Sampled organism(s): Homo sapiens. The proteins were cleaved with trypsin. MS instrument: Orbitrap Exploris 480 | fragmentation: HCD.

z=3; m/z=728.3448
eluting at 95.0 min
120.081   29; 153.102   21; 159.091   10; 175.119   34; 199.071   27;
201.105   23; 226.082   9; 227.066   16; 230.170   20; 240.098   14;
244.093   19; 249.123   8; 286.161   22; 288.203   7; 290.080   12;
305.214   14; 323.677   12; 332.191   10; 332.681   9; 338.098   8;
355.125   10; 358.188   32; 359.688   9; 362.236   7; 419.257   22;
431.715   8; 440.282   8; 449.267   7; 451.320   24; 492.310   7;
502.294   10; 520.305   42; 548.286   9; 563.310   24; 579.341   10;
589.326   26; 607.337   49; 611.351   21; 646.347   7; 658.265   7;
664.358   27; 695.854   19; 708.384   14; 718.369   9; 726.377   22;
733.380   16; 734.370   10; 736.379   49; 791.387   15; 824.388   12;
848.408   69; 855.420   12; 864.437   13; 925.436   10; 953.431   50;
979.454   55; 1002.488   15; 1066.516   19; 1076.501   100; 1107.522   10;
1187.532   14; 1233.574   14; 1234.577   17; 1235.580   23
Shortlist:
1. (tmtpro)-NTSEQDQPMGGWEMIR, 0.99
Modifications: a TMTpro tag on the N-terminus; Calculated monoisotopic mass: 2182.0108 Da; Share of listed intensity explained: 44%; Bonds covered: 12 of 15; Source protein: Lamin-B1 (LMNB1, P20700); Protein's organism: Homo sapiens; Residues the ladder does not order: D6-Q7, P8-M9, E13-M14
Peaks accounted for: 175.119 -> y(1); 288.203 -> y(2); 548.286 -> y(4); 734.370 -> y(5); 791.387 -> y(6); 848.408 -> y(7); 1076.501 -> y(9); 419.257 -> b(1); 520.305 -> b(2); 607.337 -> b(3); 736.379 -> b(4); 864.437 -> b(5); 1107.522 -> b(7); 502.294 -> b(2)-H2O; 589.326 -> b(3)-H2O; 718.369 -> b(4)-H2O; 492.310 -> a(2); 579.341 -> a(3); 708.384 -> a(4); 244.093 -> internal-QD; 658.265 -> internal-PMGGWE; 159.091 -> immonium W; 305.214 -> whole tag